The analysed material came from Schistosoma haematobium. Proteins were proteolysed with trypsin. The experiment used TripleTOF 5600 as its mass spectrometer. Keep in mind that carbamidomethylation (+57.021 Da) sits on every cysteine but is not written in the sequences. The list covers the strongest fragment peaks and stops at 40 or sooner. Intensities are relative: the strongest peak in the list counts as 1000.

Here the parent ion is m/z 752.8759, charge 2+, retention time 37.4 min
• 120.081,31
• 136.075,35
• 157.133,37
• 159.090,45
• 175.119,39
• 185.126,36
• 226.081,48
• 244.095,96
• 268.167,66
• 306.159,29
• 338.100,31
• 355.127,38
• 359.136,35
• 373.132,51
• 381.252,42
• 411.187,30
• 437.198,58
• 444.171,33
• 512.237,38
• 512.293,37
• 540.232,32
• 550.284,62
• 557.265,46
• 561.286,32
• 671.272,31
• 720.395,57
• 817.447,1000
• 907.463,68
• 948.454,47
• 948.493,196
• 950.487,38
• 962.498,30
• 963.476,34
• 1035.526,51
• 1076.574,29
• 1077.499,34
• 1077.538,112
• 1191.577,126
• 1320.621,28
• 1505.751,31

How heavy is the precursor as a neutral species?
That works out to 1503.737 Da: (m/z − 1.00728) × 2.

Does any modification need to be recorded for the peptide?
No, none.

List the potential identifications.
LAENEMPGLIMMR
How sure: confident

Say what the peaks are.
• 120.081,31 unknown
• 136.075,35 unknown
• 157.133,37 a2
• 159.090,45 unknown
• 175.119,39 y1
• 185.126,36 b2
• 226.081,48 unknown
• 244.095,96 int(EN)
• 268.167,66 int(PGL)
• 306.159,29 y2
• 338.100,31 unknown
• 355.127,38 unknown
• 359.136,35 unknown
• 373.132,51 unknown
• 381.252,42 int(PGLI)
• 411.187,30 b4-NH3
• 437.198,58 y3
• 444.171,33 unknown
• 512.237,38 unknown
• 512.293,37 int(PGLIM)
• 540.232,32 b5-NH3
• 550.284,62 y4
• 557.265,46 b5
• 561.286,32 unknown
• 671.272,31 b6-NH3
• 720.395,57 y6
• 817.447,1000 y7
• 907.463,68 unknown
• 948.454,47 unknown
• 948.493,196 y8
• 950.487,38 unknown
• 962.498,30 unknown
• 963.476,34 unknown
• 1035.526,51 unknown
• 1076.574,29 unknown
• 1077.499,34 unknown
• 1077.538,112 y9
• 1191.577,126 y10
• 1320.621,28 y11
• 1505.751,31 unknown

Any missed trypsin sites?
It has none.

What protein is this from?
Adenosylhomocysteinase (MS3_04449, A0A094ZST6), residues 23 to 35; it is shared, with other genes numbering 1.